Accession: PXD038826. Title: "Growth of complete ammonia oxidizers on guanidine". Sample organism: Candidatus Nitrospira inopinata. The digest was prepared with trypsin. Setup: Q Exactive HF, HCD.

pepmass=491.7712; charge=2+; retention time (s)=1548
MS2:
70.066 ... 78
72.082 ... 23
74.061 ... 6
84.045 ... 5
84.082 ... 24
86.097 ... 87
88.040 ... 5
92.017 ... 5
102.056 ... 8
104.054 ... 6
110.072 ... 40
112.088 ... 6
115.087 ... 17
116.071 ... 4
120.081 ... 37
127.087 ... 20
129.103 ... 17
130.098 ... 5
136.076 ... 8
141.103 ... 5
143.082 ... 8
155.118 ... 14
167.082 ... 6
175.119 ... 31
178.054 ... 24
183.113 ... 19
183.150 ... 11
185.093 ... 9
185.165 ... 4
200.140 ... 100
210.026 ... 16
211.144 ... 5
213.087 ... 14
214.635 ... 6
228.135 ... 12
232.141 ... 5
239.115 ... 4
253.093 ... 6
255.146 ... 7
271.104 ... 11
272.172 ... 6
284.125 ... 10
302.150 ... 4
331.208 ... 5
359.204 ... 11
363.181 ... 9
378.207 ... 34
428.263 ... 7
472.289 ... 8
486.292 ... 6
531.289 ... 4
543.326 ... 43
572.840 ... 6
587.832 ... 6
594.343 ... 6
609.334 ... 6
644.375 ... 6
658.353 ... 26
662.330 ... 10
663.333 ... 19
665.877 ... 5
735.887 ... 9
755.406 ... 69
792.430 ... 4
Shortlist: {"NLPDALSPR": "99%"}
PTMs: none; Formula: C42H71N13O14; Explained intensity: 56%; Bonds covered: 7 of 8; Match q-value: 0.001; Measured neutral mass: 981.528 Da
Fragment matches: y1+ = 175.119; y2+ = 272.172; y3+ = 359.204; y4+ = 472.289; y5+ = 543.326; y6+ = 658.353; y7+ = 755.406; y7++ = 378.207; b2+ = 228.135; y2-NH3+ = 255.146; a2+ = 200.140; int(SP-H2O) = 167.082; int(LP-CO) = 183.150; int(SP) = 185.093; int(LP) = 211.144; int(PD) = 213.087; int(PDA) = 284.125; P immonium = 70.066; L/I immonium = 86.097; D immonium = 88.040; R-NH3 immonium = 112.088